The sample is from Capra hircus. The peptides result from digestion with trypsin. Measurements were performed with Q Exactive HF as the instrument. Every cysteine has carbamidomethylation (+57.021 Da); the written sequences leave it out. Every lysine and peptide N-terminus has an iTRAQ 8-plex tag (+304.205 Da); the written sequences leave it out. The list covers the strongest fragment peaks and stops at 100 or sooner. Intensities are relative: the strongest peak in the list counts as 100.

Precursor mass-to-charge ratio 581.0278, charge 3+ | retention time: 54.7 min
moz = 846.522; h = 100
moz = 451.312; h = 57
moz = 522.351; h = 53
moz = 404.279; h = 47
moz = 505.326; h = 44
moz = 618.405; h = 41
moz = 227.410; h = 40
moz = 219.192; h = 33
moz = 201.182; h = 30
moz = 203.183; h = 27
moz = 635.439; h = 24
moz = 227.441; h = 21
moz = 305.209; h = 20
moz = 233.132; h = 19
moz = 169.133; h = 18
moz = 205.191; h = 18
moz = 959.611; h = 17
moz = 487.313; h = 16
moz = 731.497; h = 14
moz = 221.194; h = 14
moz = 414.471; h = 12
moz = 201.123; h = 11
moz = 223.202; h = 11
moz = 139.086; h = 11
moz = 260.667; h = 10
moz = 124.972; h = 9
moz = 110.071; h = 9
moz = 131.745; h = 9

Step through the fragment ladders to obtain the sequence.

Precursor: m/z 581.0278; charge: 3+; neutral mass: 1740.062 Da.

y series (read from the C-terminus; start 19.018, water plus a proton):
y1 451.312: +432.294 = K(+304.21)
y2 522.351: +71.039 = A
y3 635.439: +113.088 = L/I
Intact peptide (MH+) less the final y ion: 1105.63 = a gap, not read here

b ladder, read from the N-terminal end, beginning with a proton (1.007):
b1 404.279: +403.272 = V with the terminal +304.21
b2 505.326: +101.047 = T
b3 618.405: +113.079 = L/I
b4 731.497: +113.092 = L/I
b5 846.522: +115.025 = D
b6 959.611: +113.089 = L/I

The complement of y 635.439 lies 147.03 from b 959.611: M(+15.99)

So the match is VTLLDLM(ox)IAK, and its mass works out to 1740.068 Da. These steps cannot tell L from I.

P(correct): 99%
Fragment matches:
b5: 846.522
y1: 451.312
y2: 522.351
b1: 404.279
b2: 505.326
b3: 618.405
y3: 635.439
tag ion: 305.209
b6: 959.611
b2-18: 487.313
b4: 731.497